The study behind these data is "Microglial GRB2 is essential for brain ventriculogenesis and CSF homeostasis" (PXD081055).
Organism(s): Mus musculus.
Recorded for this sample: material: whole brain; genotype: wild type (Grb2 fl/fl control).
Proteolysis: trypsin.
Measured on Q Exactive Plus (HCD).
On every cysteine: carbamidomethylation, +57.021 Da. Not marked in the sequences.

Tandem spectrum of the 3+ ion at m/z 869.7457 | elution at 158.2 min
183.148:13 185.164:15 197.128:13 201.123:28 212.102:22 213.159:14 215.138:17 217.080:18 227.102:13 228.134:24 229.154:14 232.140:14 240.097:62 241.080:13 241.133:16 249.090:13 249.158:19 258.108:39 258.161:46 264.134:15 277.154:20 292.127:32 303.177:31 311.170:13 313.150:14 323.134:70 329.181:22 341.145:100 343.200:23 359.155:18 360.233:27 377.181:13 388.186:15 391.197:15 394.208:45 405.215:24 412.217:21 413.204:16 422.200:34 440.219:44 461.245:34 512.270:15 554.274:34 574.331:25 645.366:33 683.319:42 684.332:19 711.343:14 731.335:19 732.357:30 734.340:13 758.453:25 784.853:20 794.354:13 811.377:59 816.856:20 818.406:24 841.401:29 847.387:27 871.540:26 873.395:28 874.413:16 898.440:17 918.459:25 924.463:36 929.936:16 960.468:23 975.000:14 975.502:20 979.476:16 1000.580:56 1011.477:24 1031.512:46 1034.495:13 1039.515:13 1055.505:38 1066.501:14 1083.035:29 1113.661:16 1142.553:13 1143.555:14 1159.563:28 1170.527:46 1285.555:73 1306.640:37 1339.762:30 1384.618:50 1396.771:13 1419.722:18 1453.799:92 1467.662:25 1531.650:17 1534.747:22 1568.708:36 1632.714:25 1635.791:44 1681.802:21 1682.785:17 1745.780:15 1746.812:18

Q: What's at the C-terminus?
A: Residue: arginine (R).

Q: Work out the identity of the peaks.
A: 240.10 [b(2)-H2O], 241.08 [b(2)-NH3], 258.11 [b(2)], 303.18 [y(2)], 311.17 [int(QTV-H2O)], 329.18 [int(QTV)], 341.15 [b(3)-H2O], 359.16 [b(3)], 391.20 [int(VQY)], 405.22 [int(QYI)], 440.22 [b(4)-H2O], 554.27 [y(4)], 683.32 [y(5)], 731.34 [b(6)-H2O], 784.85 [y(13)-CH4SO 2+], 794.35 [y(6)-NH3], 811.38 [y(6)], 816.86 [y(13) 2+], 841.40 [y(14)-CH4SO 2+], 873.40 [y(14) 2+], 924.46 [y(7)], 929.94 [y(15) 2+], 975.50 [b(8)], 979.48 [y(16)-CH4SO 2+], 1011.48 [y(16) 2+], 1055.51 [y(8)], 1066.50 [y(17)-H2O 2+], 1170.53 [y(9)], 1285.56 [y(10)], 1384.62 [y(11)], 1467.66 [y(12)-CH4SO], 1531.65 [y(12)], 1568.71 [y(13)-CH4SO], 1632.71 [y(13)], 1745.78 [y(14)]

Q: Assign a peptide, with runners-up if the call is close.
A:
* EQTVQYILTM[Oxidation]VDDMLQENHQR (99%)
Likely also present: WVGGPEIELIAIATGGR (2+), giving 232.14 [y(2)], 461.25 [y(5)], 574.33 [y(6)], 645.37 [y(7)], 758.45 [y(8)], 1000.58 [y(10)], 1113.66 [y(11)], 1339.76 [y(13)], 1396.77 [y(14)], 1453.80 [y(15)]